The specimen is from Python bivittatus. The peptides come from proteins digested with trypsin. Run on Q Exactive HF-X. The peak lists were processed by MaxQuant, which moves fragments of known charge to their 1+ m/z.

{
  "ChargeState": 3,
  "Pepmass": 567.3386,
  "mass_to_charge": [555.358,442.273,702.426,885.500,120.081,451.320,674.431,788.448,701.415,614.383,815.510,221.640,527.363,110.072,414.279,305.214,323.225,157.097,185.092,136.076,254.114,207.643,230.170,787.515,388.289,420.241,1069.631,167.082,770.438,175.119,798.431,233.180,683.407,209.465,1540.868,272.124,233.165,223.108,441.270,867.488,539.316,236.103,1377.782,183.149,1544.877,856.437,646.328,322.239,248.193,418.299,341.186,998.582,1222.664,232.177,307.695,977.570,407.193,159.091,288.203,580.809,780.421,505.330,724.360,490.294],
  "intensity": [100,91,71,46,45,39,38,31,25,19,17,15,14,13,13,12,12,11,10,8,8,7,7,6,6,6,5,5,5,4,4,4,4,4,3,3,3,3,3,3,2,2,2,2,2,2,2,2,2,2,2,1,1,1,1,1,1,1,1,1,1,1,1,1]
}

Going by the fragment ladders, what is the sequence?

Precursor neutral mass is 1698.994 Da (m/z 567.3386, charge state 3+).

From a start of water plus a proton (19.018), the y ions read from the C-terminal end:
y1 451.320: +432.302 = K(+304.21)
y2 614.383: +163.063 = Y
y3 701.415: +87.032 = S
y4 788.448: +87.033 = S
y5 885.500: +97.052 = P
y6 998.582: +113.082 = L/I
From the end of the y ladder to the whole peptide (MH+): 701.42 = residues not identified by this step

b-ion ladder, read starting at the N-terminus, from a single proton (1.007):
b1 442.273: +441.266 = H with the terminal +304.21
b2 555.358: +113.085 = L/I
b3 702.426: +147.068 = F
b4 815.510: +113.084 = L/I

Match = (tmtpro)-HLFLPSSYK(tmtpro), mass (calc.) = 1698.995 Da. Note that the steps do not separate L from I.

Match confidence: near certain, 99%
Peak labels:
555.358 b2
442.273 b1
702.426 b3
885.500 y5
120.081 imm(F)
451.320 y1
674.431 a3
788.448 y4
701.415 y3
614.383 y2
815.510 b4
221.640 b1++
527.363 a2
110.072 imm(H)
414.279 a1
305.214 cleaved tag
157.097 internal PS-CO
185.092 internal PS
136.076 imm(Y)
254.114 internal PSS-H2O
787.515 a4
167.082 internal PS-H2O
770.438 y4-H2O
683.407 y3-H2O
272.124 internal PSS
867.488 y5-H2O
998.582 y6
307.695 y2++